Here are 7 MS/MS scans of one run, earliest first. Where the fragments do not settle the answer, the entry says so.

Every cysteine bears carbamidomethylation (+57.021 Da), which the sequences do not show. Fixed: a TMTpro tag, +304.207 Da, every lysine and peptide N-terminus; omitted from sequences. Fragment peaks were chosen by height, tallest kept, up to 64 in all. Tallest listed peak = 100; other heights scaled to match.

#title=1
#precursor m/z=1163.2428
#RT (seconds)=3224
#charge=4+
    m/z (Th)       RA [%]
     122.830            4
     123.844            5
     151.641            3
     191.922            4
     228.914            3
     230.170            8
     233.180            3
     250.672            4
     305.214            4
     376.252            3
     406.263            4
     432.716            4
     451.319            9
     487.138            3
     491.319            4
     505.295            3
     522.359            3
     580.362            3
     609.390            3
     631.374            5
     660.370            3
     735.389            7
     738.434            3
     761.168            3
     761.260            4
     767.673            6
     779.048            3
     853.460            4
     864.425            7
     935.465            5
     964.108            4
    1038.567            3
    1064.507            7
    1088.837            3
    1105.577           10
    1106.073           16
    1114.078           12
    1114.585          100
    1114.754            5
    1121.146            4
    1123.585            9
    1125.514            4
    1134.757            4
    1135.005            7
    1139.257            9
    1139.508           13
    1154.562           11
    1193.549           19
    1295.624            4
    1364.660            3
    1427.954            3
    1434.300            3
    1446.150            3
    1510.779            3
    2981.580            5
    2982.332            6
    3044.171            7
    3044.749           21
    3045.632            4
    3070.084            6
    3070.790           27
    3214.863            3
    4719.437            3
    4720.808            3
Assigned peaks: y1 +K at 451.319; y2 +A at 522.359; y3 +S at 609.390; y4 +E at 738.434; y5 +D at 853.460; y9 at 1295.624; b1 +A at 376.252; b2 +E at 505.295; b4 +TE at 735.389; b5 +E at 864.425; b6 +A at 935.465; b7 +E at 1064.507; b8 +E at 1193.549; y10-H3PO4 at 1364.660; cleaved tag at 305.214
Rank 1: AETEEAEEPEEDGEDNAS[+79.9663]GSASKHS[+79.9663]PTEDDESAK
Assignment confidence: 25%
Competing matches: AETEEAEEPEEDGEDNASGSAS[+79.9663]KHS[+79.9663]PTEDDESAK (25%); AETEEAEEPEEDGEDNASGS[+79.9663]ASKHS[+79.9663]PTEDDESAK (25%)
The doubt is over which residue is modified.

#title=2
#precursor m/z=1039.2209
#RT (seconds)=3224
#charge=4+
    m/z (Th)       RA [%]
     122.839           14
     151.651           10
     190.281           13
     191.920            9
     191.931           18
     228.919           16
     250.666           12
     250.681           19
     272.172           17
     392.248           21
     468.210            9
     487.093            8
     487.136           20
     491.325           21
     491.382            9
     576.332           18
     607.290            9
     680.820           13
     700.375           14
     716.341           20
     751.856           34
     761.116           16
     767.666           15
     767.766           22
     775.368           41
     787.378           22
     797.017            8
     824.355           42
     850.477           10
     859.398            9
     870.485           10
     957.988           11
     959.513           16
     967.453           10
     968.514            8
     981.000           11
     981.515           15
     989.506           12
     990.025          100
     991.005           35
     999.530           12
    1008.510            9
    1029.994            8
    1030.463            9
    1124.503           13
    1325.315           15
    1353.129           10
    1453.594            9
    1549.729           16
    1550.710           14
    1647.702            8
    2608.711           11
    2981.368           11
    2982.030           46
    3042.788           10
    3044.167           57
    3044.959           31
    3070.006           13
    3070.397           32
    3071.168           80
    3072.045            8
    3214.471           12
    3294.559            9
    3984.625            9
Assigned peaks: y2 +PR at 272.172; y6 at 700.375; y13 at 1453.594; y15 +PP at 1647.702; y15^2 at 824.355; b11^2 at 680.820; b12^2 +A at 716.341; b13^2 +A at 751.856; b14^2 +A at 787.378; b16^2 +GS at 859.398; b18^2 +SE at 967.453; y15-H3PO4 at 1549.729; y15-H3PO4^2 at 775.368; b10-H2O^2 at 607.290; b20-H2O^2 at 1030.463; b22-H2O^2 at 1124.503; PPSAD internal at 468.210
Rank 1: EGAHTSGASEEAAAGSSESGSTLQPPSADST[+79.9663]PDVNQSPR
Assignment confidence: 60%
Competing matches: EGAHTSGASEEAAAGSSESGSTLQPPSADS[+79.9663]TPDVNQSPR (20%); EGAHTSGASEEAAAGSSESGSTLQPPS[+79.9663]ADSTPDVNQSPR (5%)
The doubt is over which residue is modified.

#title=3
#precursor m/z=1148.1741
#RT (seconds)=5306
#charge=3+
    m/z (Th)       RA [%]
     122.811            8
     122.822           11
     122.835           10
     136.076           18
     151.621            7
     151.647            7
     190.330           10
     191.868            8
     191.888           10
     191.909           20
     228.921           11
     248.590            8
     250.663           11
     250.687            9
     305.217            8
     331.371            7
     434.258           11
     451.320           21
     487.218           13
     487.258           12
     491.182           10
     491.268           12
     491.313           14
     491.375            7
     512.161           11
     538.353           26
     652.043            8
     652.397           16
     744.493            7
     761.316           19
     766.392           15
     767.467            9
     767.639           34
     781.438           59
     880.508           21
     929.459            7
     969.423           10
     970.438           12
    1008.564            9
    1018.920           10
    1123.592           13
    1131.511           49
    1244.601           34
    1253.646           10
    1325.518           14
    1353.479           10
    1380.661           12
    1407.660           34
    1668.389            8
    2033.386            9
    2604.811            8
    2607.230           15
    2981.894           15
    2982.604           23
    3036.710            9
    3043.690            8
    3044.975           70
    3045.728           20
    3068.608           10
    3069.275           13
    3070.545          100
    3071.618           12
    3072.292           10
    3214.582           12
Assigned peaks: y1 +K at 451.320; y2 +S at 538.353; y3 +N at 652.397; y4 +E at 781.438; y5 +V at 880.508; y6 +Q at 1008.564; y7 +D at 1123.592; b1 +E at 434.258; b5 at 766.392; b6 +Y at 929.459; b8 +SD at 1131.511; b9 +L at 1244.601; b10 +Y at 1407.660; y15-H3PO4^2 at 969.423; immonium Y at 136.076; cleaved tag at 305.217
Rank 1: ESTGSYSDLYPDSDDS[+79.9663]SEDQVENSK
Assignment confidence: 35%
Competing matches: ESTGSYSDLYPDS[+79.9663]DDSSEDQVENSK (35%); ESTGSYSDLYPDSDDSS[+79.9663]EDQVENSK (25%)
The doubt is over which residue is modified.

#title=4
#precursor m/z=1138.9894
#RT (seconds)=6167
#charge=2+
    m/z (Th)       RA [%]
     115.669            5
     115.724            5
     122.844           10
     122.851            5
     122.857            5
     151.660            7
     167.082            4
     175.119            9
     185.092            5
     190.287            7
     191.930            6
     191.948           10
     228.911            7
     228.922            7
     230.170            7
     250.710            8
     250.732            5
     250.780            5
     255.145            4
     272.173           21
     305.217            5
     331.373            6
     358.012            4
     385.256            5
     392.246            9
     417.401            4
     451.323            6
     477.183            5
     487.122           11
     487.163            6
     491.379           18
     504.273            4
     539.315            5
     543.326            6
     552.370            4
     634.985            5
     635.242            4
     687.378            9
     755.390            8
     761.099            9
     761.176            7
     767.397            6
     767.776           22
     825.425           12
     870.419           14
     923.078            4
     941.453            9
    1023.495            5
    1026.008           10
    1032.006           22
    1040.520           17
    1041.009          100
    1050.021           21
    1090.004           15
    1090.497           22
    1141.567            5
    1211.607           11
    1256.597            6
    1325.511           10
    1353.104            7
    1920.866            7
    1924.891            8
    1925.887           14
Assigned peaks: y1 +R at 175.119; y2 +P at 272.173; y3 +L at 385.256; y5 +GT at 543.326; y7 +GS at 687.378; b1 +S at 392.246; b2 +F at 539.315; b4 +SE at 755.390; b5 +D at 870.419; b6 +A at 941.453; b7 +V at 1040.520; b8 +T at 1141.567; b9 +D at 1256.597; y2-NH3 at 255.145; p-H3PO4^2 at 1090.004; cleaved tag at 305.217; p-H3PO4^2 M+1 at 1090.497
Rank 1: SFSEDAVTDS[+79.9663]S[+79.9663]GSGTLPR
Assignment confidence: 90%
Order not fixed by the main ion series: S3-E4, G12-S13, G14-T15

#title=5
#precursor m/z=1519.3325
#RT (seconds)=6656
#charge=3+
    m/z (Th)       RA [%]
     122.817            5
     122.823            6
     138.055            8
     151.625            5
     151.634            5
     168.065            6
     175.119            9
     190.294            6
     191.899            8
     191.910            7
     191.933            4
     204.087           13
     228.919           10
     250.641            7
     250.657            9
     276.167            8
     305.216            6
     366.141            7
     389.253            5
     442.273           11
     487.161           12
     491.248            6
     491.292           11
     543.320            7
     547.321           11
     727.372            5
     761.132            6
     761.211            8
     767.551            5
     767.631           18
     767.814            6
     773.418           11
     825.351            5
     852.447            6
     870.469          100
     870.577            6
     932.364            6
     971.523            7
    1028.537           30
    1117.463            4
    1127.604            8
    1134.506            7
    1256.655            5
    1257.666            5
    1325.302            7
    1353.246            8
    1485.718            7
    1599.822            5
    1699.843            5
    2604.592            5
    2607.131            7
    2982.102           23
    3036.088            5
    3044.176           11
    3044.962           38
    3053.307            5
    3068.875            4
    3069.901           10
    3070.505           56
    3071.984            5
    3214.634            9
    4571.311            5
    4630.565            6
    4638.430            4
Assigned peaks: y1 +R at 175.119; y2 +T at 276.167; y3 +I at 389.253; y5 +SA at 547.321; y7 +PE at 773.418; y8 +P at 870.469; y9 +T at 971.523; y10 +G at 1028.537; y11 +V at 1127.604; y12 +E at 1256.655; y14 +ND at 1485.718; y16 +TL at 1699.843; b1 +H at 442.273; b2 +T at 543.320; b4 +S[+79.9663]D at 825.351; b6 +YE at 1117.463; b14^2 at 932.364; y8-H2O at 852.447; b4-H3PO4 at 727.372; b7-H3PO4 at 1134.506; cleaved tag at 305.216; y12 M+1 at 1257.666
Rank 1: HTS[+79.9663]DYEDTDTEGGAYTDQELDETLNDEVGTPPESAITR
Assignment confidence: 85%
Order not fixed by the main ion series: S3-D4, Y5-E6, D7-A14, Y15-E22, T23-L24, N25-D26, P32-E33, S34-A35

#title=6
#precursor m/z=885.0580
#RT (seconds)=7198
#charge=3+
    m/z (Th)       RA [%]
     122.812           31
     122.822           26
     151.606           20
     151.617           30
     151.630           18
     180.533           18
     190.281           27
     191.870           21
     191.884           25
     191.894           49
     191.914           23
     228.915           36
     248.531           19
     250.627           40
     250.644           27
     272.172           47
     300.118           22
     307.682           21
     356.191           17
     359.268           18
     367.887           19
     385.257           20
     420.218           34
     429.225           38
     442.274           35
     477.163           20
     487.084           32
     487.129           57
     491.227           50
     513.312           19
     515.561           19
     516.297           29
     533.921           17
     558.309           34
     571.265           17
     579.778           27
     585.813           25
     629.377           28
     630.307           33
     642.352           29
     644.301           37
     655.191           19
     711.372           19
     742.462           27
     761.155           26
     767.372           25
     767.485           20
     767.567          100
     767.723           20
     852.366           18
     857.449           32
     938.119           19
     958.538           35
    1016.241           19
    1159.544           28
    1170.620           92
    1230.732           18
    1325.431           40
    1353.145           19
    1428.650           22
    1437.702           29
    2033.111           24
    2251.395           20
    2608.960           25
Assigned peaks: y2 +PR at 272.172; y3 +L at 385.257; y4 +M at 516.297; y5 +L at 629.377; y6 +L at 742.462; y8 +SE at 958.538; y10 +PD at 1170.620; y10^2 at 585.813; b1 +H at 442.274; b2 +A at 513.312; b3 +E at 642.352; b5 +SQ at 857.449; b5^2 at 429.225; b4-H2O at 711.372; b4-H2O^2 at 356.191; b5-H2O^2 at 420.218; PDS internal at 300.118
Rank 1: HAESQY[+79.9663]SS[+79.9663]EPDSELLMLPR
Assignment confidence: 25%
Competing matches: HAESQYS[+79.9663]S[+79.9663]EPDSELLMLPR (20%); HAESQY[+79.9663]S[+79.9663]SEPDSELLMLPR (15%); HAES[+79.9663]QYSS[+79.9663]EPDSELLMLPR (15%)
The doubt is over which residue is modified.

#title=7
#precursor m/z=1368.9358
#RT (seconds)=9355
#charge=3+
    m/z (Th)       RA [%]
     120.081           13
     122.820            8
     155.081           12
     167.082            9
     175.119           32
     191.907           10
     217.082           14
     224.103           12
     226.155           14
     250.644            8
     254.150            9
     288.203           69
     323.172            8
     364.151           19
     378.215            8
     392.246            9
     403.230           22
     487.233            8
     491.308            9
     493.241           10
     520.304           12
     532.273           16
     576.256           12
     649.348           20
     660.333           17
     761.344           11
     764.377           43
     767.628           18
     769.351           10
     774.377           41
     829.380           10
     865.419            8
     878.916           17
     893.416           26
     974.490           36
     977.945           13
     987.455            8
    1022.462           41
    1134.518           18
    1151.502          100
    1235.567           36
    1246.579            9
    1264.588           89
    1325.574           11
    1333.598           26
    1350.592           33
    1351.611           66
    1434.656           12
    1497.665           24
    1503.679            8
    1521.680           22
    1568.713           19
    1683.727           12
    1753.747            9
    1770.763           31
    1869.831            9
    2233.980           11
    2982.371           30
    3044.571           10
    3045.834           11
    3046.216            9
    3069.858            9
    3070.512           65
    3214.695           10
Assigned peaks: y1 +R at 175.119; y2 +L at 288.203; y3 +D at 403.230; y4 +E at 532.273; y5 +Q at 660.333; y6 +N at 774.377; y8 +SL at 974.490; y9 +C at 1134.518; y10 +T at 1235.567; y11 +D at 1350.592; y12 +F at 1497.665; y13 +A at 1568.713; y14 +D at 1683.727; y15 +S at 1770.763; y16 +V at 1869.831; b1 +S at 392.246; b2 +Q at 520.304; b3 +E at 649.348; b4 +D at 764.377; b5 +E at 893.416; b6 +E at 1022.462; b7 +E at 1151.502; b8 +I at 1264.588; b9 +S at 1351.611; y15-NH3 at 1753.747; b8-H2O at 1246.579; b9-H2O at 1333.598; b10-H2O at 1434.656; b11-H3PO4 at 1521.680; a5 at 865.419; PG internal at 155.081; SE internal at 217.082; PGV internal at 254.150; SEF internal at 364.151; immonium F at 120.081
Rank 1: SQEDEEEISTS[+79.9663]PGVSEFVSDAFDTCSLNQEDLR
Assignment confidence: 80%
Competing matches: SQEDEEEIST[+79.9663]SPGVSEFVSDAFDTCSLNQEDLR (5%); SQEDEEEIS[+79.9663]TSPGVSEFVSDAFDTCSLNQEDLR (5%); SQEDEEEISTSPGVS[+79.9663]EFVSDAFDTCSLNQEDLR (5%)
The doubt is over which residue is modified.

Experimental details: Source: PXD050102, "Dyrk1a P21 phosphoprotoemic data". Source species: Mus musculus. The study characterises knock-in mice carrying a human autism-linked Dyrk1a frameshift mutation (I48K) and tests whether early chronic lithium treatment rescues their phenotypes. Whole-brain phospho-proteomes were compared between wild-type and mutant mice, vehicle- or lithium-treated, at postnatal day 21. Only two fraction runs are deposited, so each run likely holds several conditions. Whole brains snap-frozen, trypsin-digested, fractionated by solid-phase extraction; phosphopeptides enriched by site-specific antibody immunoaffinity (protein A beads); LC-MS/MS on Orbitrap Fusion. Sample details: material: whole brain; time: postnatal day 21; extract: phosphopeptide immunoaffinity enrichment. The enzyme used for digestion was trypsin. For these measurements the instrument was Orbitrap Fusion and fragmentation was done by HCD.